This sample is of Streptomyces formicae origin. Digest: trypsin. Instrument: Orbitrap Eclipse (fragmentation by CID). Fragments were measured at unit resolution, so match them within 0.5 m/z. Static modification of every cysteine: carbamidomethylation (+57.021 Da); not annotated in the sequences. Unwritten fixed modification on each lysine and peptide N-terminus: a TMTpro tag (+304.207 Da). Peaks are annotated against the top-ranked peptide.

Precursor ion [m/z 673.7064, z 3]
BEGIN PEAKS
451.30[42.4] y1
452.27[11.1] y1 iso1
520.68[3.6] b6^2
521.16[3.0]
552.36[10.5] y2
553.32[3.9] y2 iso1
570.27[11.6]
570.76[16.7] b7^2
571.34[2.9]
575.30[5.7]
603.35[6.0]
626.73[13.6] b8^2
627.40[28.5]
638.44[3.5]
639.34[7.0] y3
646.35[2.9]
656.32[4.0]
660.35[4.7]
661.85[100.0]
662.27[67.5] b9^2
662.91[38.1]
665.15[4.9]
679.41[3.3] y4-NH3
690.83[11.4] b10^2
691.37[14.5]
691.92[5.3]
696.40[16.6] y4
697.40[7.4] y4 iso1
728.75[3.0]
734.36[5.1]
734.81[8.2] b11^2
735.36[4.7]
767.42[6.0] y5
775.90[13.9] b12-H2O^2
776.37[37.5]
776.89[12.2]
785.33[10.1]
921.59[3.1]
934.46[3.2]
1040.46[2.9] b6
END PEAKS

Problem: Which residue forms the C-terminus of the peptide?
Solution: Lysine (K).

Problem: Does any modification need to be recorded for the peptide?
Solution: No, nothing to report.

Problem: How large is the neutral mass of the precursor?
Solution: Applying (m/z − 1.00728) × 3 yields 2018.097 Da.

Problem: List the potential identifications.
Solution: ESEFGWVLAGSTK
Confidence: 99%

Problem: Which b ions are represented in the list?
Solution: b6, b7, b8, b9, b10 and b11.

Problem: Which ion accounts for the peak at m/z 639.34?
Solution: Identity of m/z 639.34: y3 - the last 3 residues (STK), charge 1+.

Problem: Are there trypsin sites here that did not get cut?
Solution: It has none.

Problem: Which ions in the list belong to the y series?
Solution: y1, y2, y3, y4 and y5.